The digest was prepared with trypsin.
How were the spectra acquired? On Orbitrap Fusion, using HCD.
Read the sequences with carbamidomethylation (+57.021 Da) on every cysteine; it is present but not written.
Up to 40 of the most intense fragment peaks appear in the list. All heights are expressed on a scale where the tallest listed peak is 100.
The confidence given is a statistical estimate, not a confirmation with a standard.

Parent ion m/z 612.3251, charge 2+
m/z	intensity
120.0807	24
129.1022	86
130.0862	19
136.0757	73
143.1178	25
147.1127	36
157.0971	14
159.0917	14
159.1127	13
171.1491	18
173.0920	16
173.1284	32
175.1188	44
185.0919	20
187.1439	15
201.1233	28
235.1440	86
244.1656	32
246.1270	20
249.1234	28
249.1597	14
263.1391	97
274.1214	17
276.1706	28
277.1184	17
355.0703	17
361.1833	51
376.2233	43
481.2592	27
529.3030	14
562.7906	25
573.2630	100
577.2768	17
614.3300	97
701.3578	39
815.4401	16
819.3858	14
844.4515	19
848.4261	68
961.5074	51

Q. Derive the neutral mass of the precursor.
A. Using (m/z − 1.00728) × 2, the mass is 1222.636 Da.

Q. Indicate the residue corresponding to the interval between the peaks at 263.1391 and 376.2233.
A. The distance between the peaks is 113.0842, which fits the residue mass of leucine or isoleucine (L/I), 113.0841.

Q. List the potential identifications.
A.
- VYLFKPDGER (confidence 99%)

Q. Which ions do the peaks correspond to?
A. 573.26 y5+, 263.14 b2+, 235.14 a2+, 136.08 imm. Y, 848.43 y7+, 961.51 y8+, 361.18 y3+, 175.12 y1+, 376.22 b3+, 701.36 y6+, 276.17 internal FK, 481.26 y8++, 562.79 y9++, 120.08 imm. F

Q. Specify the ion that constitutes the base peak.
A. Ion y5+ is the peak at m/z 573.2630: the last 5 residues (PDGER), charge 1+.

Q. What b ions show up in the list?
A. b2 and b3.

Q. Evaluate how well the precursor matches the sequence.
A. The error is +0.8 ppm, given a calculated m/z of 612.3246.